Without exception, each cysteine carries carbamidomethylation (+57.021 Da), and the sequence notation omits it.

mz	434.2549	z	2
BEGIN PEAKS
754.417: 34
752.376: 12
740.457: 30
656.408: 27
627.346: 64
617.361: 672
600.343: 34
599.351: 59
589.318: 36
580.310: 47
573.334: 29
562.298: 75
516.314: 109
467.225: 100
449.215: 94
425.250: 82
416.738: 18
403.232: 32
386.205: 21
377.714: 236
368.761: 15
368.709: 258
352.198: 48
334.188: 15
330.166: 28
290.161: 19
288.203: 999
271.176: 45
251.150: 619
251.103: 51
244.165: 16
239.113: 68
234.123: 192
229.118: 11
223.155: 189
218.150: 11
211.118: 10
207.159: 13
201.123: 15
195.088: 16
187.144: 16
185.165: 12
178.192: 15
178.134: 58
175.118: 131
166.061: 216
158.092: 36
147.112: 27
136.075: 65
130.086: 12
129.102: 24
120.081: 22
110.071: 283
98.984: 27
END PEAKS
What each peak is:
- immonium H, 110.071
- y1-NH3, 158.092
- y1, 175.118
- int. LD-CO, 201.123
- int. HT-CO, 211.118
- a2, 223.155
- int. LD, 229.118
- int. HT, 239.113
- b2, 251.150
- y2-NH3, 271.176
- y2, 288.203
- int. TLD, 330.166
- b3-H2O, 334.188
- b3, 352.198
- y6-H2O++, 368.709
- y6++, 377.714
- y3-NH3, 386.205
- y3, 403.232
- prec-H2O++, 425.250
- int. HTLD, 467.225
- y4, 516.314
- b5-H2O, 562.298
- b5, 580.310
- y5-H2O, 599.351
- y5, 617.361
- y6, 754.417
What it could be:
1. LHTLDLR (prob. 99%)
Modified residues: none
Elemental formula: C38H66N12O11
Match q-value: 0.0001
Residues whose order the peaks leave open: none

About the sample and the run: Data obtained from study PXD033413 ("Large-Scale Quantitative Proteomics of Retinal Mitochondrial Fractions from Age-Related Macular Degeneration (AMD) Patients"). The sample is from Homo sapiens. Sample conditions: material: retinal pigment epithelium, organelle-enriched fraction; clinical group: no AMD (Minnesota Grading System stage 1). Peptides were produced with trypsin as the protease. The instrument in this experiment was Orbitrap Fusion Lumos.